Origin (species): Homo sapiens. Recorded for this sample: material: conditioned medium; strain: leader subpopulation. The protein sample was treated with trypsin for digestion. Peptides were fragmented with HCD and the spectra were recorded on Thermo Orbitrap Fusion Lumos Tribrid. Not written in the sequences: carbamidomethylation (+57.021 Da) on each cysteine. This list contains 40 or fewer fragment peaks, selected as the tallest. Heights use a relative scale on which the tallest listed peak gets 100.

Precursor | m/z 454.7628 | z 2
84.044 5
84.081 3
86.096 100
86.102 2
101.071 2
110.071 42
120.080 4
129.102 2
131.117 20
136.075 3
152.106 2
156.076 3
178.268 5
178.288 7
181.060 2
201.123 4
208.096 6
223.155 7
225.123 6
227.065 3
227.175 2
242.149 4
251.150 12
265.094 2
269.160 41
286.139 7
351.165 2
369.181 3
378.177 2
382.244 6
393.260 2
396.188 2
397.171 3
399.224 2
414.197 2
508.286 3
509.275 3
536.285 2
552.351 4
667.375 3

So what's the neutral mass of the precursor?
The expression (m/z − 1.00728) × 2 evaluates to 907.511 Da.

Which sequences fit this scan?
LQDGLLHI
How sure: strong, 95%
Not ruled out: n/a

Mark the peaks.
269.160 → y2
382.244 → y3
552.351 → y5
667.375 → y6
242.149 → b2
414.197 → b4
251.150 → y2-H2O
225.123 → b2-NH3
396.188 → b4-H2O
397.171 → b4-NH3
509.275 → b5-H2O
227.175 → internal LL
286.139 → internal DGL
399.224 → internal DGLL
84.044 → imm(Q-NH3)
86.096 → imm(L/I)
101.071 → imm(Q)
110.071 → imm(H)

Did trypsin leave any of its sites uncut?
No missed cleavages.